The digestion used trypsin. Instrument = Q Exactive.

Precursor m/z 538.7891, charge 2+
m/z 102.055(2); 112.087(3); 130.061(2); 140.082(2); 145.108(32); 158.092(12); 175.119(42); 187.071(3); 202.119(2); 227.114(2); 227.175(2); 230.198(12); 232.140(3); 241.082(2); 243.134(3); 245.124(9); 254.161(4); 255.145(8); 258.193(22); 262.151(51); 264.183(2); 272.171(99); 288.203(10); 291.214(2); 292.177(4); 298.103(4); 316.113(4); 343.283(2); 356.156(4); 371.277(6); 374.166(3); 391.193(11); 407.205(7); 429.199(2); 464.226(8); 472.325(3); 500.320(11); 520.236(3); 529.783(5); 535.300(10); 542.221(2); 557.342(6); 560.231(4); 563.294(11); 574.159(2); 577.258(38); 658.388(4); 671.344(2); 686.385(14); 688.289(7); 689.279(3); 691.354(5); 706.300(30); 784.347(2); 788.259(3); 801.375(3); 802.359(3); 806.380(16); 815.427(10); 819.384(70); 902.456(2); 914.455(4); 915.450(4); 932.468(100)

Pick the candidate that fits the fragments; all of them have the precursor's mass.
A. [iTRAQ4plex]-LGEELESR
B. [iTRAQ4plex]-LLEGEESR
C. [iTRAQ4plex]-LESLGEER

The answer is [iTRAQ4plex]-LLEGEESR, option B. The b and y ion matches total 8 for A, 14 for B and 4 for C.

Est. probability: 99%
Labelled peaks:
- y1, 175.12
- y2, 262.15
- y3, 391.19
- y4, 520.24
- y5, 577.26
- y6, 706.30
- y7, 819.38
- b1, 258.19
- b2, 371.28
- b3, 500.32
- b4, 557.34
- b5, 686.39
- b6, 815.43
- b7, 902.46
- y1-NH3, 158.09
- y2-NH3, 245.12
- y3-NH3, 374.17
- y5-NH3, 560.23
- y6-H2O, 688.29
- y6-NH3, 689.28
- y7-H2O, 801.38
- y7-NH3, 802.36
- a1, 230.20
- a2, 343.28
- a3, 472.33
- a5, 658.39
- parent-H2O^2+, 529.78
- internal-EG, 187.07
- internal-LE, 243.13
- internal-EGE-H2O, 298.10
- internal-EGE, 316.11
- internal-LEGE, 429.20
- Imm-E, 102.06
- Imm-R-NH3, 112.09
- intact tag, 145.11